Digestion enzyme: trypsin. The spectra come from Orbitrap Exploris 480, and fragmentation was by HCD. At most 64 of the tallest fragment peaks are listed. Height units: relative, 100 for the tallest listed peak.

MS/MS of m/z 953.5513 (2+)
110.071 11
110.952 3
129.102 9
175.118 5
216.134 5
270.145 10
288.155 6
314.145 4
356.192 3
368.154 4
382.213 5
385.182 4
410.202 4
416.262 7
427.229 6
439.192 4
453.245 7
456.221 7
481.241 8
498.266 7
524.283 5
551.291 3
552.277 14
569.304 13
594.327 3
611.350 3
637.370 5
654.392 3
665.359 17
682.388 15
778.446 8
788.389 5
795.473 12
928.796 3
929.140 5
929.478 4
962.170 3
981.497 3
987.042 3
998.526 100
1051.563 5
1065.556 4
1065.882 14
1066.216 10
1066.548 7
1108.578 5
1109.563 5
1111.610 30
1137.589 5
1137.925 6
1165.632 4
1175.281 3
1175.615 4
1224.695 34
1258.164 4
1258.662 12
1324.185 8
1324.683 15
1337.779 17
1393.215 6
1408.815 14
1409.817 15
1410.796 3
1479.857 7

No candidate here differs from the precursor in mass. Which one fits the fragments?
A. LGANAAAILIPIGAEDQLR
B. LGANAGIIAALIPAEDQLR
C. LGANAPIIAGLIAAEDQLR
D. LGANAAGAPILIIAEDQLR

Option: A; peptide: LGANAAAILIPIGAEDQLR.

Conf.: fairly high
Peak labels: 175.118 is y1+; 416.262 is y3+; 788.389 is y7+; 998.526 is y9+; 1111.610 is y10+; 1224.695 is y11+; 1337.779 is y12+; 1408.815 is y13+; 1479.857 is y14+; 356.192 is b4+; 427.229 is b5+; 498.266 is b6+; 569.304 is b7+; 682.388 is b8+; 795.473 is b9+; 981.497 is y9-NH3+; 410.202 is b5-NH3+; 481.241 is b6-NH3+; 551.291 is b7-H2O+; 552.277 is b7-NH3+; 665.359 is b8-NH3+; 778.446 is b9-NH3+; 654.392 is a8+; 314.145 is internal-GANA; 1409.817 is y13+ isotope